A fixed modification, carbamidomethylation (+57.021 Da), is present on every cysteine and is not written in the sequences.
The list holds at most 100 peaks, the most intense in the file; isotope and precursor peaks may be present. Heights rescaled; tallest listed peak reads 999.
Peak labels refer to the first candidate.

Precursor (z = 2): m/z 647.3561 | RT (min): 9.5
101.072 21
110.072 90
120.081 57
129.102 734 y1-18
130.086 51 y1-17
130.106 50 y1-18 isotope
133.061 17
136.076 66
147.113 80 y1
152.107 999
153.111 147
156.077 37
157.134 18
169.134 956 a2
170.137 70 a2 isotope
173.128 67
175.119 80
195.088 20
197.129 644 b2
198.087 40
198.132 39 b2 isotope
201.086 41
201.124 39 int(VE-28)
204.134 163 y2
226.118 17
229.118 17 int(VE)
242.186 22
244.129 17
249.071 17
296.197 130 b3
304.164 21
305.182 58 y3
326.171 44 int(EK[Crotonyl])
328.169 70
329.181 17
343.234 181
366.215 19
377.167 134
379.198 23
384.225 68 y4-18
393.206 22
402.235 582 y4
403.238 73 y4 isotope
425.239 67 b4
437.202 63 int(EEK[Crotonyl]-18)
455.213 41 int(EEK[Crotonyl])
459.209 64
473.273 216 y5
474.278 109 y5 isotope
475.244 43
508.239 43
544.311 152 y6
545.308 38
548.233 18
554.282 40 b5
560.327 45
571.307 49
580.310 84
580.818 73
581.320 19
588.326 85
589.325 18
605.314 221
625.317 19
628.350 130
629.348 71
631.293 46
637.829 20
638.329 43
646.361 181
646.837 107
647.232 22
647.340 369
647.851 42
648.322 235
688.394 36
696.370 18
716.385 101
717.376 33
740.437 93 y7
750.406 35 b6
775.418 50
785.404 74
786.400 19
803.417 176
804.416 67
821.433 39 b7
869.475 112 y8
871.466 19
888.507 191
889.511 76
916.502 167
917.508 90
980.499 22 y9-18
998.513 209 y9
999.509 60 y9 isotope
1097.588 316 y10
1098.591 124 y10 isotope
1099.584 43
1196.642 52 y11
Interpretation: PVVEEK[Crotonyl]AAPTGK
Probability correct: 90%
Other possibilities: none
Formula: C58H96N14O19
Precursor mass error: +0.0 ppm
Share of listed intensity explained: 50%
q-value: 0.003
Protein: Cell division protein DedD (dedD, P09549)
Taxon: Escherichia coli
Precursor neutral mass: 1292.698 Da

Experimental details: The sample was sourced from Escherichia coli. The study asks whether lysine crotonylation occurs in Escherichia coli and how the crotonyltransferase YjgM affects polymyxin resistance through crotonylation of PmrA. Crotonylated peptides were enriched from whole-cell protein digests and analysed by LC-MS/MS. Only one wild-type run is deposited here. The sample: material: whole-cell protein; genotype: wild type; extract: crotonyl-lysine peptide enrichment. Protease for the digest: trypsin. Spectra were acquired by HCD fragmentation; the instrument was Q Exactive.